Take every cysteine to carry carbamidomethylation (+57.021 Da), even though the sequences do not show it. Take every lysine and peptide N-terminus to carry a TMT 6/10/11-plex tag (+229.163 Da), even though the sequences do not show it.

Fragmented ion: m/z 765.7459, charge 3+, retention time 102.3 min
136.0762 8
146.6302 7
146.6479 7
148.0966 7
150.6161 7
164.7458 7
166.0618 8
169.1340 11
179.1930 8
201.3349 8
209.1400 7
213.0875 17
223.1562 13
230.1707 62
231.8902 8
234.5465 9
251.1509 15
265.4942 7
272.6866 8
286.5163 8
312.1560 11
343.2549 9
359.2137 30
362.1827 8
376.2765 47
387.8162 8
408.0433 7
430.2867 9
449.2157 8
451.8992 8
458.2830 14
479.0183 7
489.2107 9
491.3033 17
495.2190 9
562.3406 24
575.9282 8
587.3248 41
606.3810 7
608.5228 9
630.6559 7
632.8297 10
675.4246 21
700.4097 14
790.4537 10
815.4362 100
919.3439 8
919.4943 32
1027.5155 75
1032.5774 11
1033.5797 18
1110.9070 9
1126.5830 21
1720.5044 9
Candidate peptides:
#1 EVELDPDVHLEDIADK [99%]
Precursor mass error: +4.8 ppm
Intensity explained: 69%
Bonds covered: 14 of 15
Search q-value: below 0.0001
Protein: Katanin p60 ATPase-containing subunit A-like 1 (Katnal1, Q8K0T4)
Position in protein: 394-409
Protein's organism: Mus musculus
Observed mass: 2294.216 Da
Fragment assignments:
376.2765 → y1
491.3033 → y2
562.3406 → y3
675.4246 → y4
790.4537 → y5
919.4943 → y6
1032.5774 → y7
359.2137 → b1
458.2830 → b2
587.3248 → b3
700.4097 → b4
815.4362 → b5
1027.5155 → b7
1126.5830 → b8
430.2867 → a2
213.0875 → int. DP
223.1562 → int. HL-CO
251.1509 → int. HL
312.1560 → int. PDV
449.2157 → int. PDVH
495.2190 → int. HLED
230.1707 → tag ion

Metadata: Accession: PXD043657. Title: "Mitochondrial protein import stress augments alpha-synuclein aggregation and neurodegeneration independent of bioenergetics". Taxonomy: Mus musculus. Sample details: material: spinal cord, Triton X-100 insoluble fraction; extract: 0.5% Triton X-100 insoluble fraction. Proteolysis was carried out with trypsin. Measured on Orbitrap Fusion Lumos.